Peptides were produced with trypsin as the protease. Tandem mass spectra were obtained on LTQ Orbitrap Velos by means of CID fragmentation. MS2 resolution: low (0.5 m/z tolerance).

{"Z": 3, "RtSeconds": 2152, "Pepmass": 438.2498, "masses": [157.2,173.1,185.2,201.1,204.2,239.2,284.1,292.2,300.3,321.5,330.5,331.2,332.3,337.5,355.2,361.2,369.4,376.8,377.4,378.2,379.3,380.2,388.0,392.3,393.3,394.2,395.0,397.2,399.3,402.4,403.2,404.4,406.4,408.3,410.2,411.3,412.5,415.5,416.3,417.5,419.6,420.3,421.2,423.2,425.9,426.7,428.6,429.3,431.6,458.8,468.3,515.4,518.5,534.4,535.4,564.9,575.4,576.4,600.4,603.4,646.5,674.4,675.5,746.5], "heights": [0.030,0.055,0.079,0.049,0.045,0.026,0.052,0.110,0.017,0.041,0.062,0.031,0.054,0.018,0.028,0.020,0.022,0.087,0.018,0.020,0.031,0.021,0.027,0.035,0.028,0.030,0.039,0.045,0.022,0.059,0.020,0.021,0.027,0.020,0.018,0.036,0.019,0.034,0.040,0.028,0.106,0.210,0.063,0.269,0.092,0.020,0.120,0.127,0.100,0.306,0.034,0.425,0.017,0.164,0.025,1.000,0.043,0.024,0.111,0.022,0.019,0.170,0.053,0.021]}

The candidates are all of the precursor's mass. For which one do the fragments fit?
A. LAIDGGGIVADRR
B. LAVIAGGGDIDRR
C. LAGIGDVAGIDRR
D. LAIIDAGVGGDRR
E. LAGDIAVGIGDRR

(B)
The b and y ions that match come to 5 for A, 13 for B, 7 for C, 7 for D and 5 for E.

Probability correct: 99%
Ions assigned: 185.2 [b2], 284.1 [b3], 331.2 [y2], 379.3 [b4-18], 397.2 [b4], 423.2 [y8^2], 429.3 [y3-17], 458.8 [y9^2], 468.3 [b5], 515.4 [y10^2], 564.9 [y11^2], 600.4 [y12^2], 674.4 [y5], 675.5 [y5+i]